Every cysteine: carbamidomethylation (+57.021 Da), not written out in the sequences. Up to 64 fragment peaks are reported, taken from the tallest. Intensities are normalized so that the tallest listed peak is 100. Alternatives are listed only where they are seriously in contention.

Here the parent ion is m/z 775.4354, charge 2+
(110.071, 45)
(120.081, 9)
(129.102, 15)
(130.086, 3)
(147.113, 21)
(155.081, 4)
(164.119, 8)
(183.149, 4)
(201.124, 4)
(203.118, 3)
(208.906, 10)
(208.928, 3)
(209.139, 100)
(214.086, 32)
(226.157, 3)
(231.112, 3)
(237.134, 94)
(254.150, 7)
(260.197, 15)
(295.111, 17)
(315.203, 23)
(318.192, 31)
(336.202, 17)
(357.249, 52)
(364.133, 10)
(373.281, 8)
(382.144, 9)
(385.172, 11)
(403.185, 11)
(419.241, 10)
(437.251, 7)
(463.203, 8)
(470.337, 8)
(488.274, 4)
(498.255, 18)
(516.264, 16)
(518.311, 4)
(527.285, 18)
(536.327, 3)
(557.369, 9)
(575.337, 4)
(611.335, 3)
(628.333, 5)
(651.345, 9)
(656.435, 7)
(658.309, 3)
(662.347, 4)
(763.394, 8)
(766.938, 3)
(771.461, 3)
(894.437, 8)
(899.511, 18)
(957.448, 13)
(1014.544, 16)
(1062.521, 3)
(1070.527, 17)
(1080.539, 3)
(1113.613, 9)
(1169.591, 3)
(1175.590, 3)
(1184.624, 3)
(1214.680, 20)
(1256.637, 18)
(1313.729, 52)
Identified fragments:
147.113: y1
260.197: y2
357.249: y3
470.337: y4
557.369: y5
656.435: y6
771.461: y7
899.511: y9
1014.544: y10
1113.613: y11
1214.680: y12
1313.729: y13
237.134: b2
336.202: b3
437.251: b4
536.327: b5
651.345: b6
894.437: b9
1080.539: b11
129.102: y1-H2O
130.086: y1-NH3
318.192: b3-H2O
419.241: b4-H2O
518.311: b5-H2O
1062.521: b11-H2O
1175.590: b12-H2O
209.139: a2
201.124: internal VT
110.071: immonium H
Best match: HVVTVDGADVSLPLK
Confidence: almost certain, 99%
Monoisotopic mass: 1548.8512 Da
Error: +3.3 ppm
Explained intensity: 65%
Bonds covered: 12 of 14
Neutral mass: 1548.856 Da
Probably co-isolated: FM[+15.9949]SVIDDVTPDPAK [z=2] - b2 295.111, y3 315.203, b3 382.144, y5 527.285, y6 628.333, y9 957.448, y12 1256.637

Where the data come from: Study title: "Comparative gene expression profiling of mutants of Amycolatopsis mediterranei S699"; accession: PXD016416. Sampled organism(s): Amycolatopsis mediterranei S699. Experimental condition: material: cells. Proteins were proteolysed with trypsin. The instrument used was Q Exactive.